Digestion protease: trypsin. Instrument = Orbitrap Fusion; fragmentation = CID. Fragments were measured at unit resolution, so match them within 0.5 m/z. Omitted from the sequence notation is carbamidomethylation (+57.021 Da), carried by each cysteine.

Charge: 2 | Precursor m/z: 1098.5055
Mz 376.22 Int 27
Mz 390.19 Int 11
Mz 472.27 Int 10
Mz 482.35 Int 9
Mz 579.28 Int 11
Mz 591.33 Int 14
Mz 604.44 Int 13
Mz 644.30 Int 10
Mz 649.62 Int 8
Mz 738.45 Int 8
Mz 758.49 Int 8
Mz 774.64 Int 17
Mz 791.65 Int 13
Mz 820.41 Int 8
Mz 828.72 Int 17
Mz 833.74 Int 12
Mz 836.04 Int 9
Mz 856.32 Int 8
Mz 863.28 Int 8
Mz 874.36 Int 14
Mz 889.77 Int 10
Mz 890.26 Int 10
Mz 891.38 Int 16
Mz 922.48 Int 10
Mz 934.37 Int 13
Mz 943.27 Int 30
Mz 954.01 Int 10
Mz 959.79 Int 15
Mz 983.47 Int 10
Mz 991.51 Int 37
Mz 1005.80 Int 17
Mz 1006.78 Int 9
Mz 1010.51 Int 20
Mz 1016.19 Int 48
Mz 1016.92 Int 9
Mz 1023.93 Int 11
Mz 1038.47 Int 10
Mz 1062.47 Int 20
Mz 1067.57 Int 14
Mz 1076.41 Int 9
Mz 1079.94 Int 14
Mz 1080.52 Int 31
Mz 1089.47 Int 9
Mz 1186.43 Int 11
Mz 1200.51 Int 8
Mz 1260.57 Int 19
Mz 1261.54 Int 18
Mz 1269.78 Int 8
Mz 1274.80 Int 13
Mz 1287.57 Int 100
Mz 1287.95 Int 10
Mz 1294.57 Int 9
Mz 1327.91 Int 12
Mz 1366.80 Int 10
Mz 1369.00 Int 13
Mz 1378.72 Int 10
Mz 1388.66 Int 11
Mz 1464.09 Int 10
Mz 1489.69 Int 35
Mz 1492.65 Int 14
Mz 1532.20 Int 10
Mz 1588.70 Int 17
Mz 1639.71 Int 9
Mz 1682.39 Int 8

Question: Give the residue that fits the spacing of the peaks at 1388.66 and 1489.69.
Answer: Spacing 101.03 -> threonine (T), residue mass 101.05.

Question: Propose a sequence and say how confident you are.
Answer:
  QATCFVTTPAQGACVVEGGSR: 99%

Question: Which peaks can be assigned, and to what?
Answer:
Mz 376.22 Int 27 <y(4)>
Mz 390.19 Int 11 <none>
Mz 472.27 Int 10 <none>
Mz 482.35 Int 9 <none>
Mz 579.28 Int 11 <none>
Mz 591.33 Int 14 <none>
Mz 604.44 Int 13 <y(6)>
Mz 644.30 Int 10 <y(13)^2+>
Mz 649.62 Int 8 <none>
Mz 738.45 Int 8 <none>
Mz 758.49 Int 8 <none>
Mz 774.64 Int 17 <none>
Mz 791.65 Int 13 <none>
Mz 820.41 Int 8 <none>
Mz 828.72 Int 17 <none>
Mz 833.74 Int 12 <none>
Mz 836.04 Int 9 <none>
Mz 856.32 Int 8 <none>
Mz 863.28 Int 8 <y(8)>
Mz 874.36 Int 14 <none>
Mz 889.77 Int 10 <none>
Mz 890.26 Int 10 <none>
Mz 891.38 Int 16 <b(8)-18>
Mz 922.48 Int 10 <none>
Mz 934.37 Int 13 <y(9)>
Mz 943.27 Int 30 <none>
Mz 954.01 Int 10 <none>
Mz 959.79 Int 15 <none>
Mz 983.47 Int 10 <none>
Mz 991.51 Int 37 <y(10)>
Mz 1005.80 Int 17 <none>
Mz 1006.78 Int 9 <none>
Mz 1010.51 Int 20 <none>
Mz 1016.19 Int 48 <none>
Mz 1016.92 Int 9 <none>
Mz 1023.93 Int 11 <none>
Mz 1038.47 Int 10 <none>
Mz 1062.47 Int 20 <none>
Mz 1067.57 Int 14 <none>
Mz 1076.41 Int 9 <none>
Mz 1079.94 Int 14 <none>
Mz 1080.52 Int 31 <none>
Mz 1089.47 Int 9 <precursor-18^2+>
Mz 1186.43 Int 11 <none>
Mz 1200.51 Int 8 <none>
Mz 1260.57 Int 19 <none>
Mz 1261.54 Int 18 <none>
Mz 1269.78 Int 8 <y(13)-18>
Mz 1274.80 Int 13 <none>
Mz 1287.57 Int 100 <y(13)>
Mz 1287.95 Int 10 <none>
Mz 1294.57 Int 9 <none>
Mz 1327.91 Int 12 <none>
Mz 1366.80 Int 10 <none>
Mz 1369.00 Int 13 <none>
Mz 1378.72 Int 10 <none>
Mz 1388.66 Int 11 <y(14)>
Mz 1464.09 Int 10 <none>
Mz 1489.69 Int 35 <y(15)>
Mz 1492.65 Int 14 <none>
Mz 1532.20 Int 10 <none>
Mz 1588.70 Int 17 <y(16)>
Mz 1639.71 Int 9 <none>
Mz 1682.39 Int 8 <none>